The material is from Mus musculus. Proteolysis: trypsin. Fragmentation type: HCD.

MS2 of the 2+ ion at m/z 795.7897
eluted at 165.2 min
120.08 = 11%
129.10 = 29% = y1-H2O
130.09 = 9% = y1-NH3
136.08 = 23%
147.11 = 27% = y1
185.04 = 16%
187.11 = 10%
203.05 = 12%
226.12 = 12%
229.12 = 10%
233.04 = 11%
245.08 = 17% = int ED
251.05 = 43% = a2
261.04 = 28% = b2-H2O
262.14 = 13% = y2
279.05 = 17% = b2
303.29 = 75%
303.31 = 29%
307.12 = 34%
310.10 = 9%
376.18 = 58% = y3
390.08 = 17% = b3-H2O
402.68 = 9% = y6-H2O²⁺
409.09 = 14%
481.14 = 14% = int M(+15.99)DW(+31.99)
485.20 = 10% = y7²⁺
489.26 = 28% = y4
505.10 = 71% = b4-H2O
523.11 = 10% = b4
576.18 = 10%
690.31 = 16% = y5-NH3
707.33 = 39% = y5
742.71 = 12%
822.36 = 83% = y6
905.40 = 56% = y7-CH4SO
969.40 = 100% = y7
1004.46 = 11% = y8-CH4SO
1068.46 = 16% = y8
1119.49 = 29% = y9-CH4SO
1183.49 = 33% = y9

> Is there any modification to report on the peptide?
Yes, methylthio (MMTS) blocking on C2, oxidation on M6 and dioxidation on W8.

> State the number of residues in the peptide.
12 residues.

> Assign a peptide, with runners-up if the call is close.
1) EC(+45.99)EDVM(+15.99)DW(+31.99)INDK (highly likely, 90%)